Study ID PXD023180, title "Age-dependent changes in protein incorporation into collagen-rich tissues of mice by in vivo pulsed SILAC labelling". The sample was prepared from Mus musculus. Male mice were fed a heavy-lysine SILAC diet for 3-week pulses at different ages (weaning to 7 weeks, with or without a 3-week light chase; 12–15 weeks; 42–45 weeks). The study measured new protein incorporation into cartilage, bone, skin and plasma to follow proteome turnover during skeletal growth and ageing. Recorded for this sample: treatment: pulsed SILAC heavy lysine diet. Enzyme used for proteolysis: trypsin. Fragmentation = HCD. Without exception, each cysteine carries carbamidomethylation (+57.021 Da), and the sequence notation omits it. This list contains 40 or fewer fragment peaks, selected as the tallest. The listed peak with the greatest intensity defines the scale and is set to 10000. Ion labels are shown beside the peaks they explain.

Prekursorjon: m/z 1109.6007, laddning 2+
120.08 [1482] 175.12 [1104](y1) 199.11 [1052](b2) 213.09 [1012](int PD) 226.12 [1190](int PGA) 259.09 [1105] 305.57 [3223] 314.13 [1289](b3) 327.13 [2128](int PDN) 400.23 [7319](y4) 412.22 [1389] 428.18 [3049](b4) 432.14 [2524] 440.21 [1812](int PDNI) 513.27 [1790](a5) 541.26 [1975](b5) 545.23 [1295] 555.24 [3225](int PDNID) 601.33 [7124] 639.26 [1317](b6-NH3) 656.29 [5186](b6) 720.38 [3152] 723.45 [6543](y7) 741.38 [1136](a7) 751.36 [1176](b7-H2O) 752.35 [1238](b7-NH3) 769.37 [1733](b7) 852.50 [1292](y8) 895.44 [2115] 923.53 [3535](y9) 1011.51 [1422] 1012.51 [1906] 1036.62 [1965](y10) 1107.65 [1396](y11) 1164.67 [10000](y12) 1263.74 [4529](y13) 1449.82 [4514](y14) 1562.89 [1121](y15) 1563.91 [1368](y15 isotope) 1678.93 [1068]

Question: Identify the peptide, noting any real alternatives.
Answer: TPDNIDIWVGAIAEPLLPGAR 99%

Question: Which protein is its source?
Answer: Eosinophil peroxidase (Epx, P49290), residues 609 to 629.

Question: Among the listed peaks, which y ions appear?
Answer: y1, y4, y7, y8, y9, y10, y11, y12, y13, y14 and y15.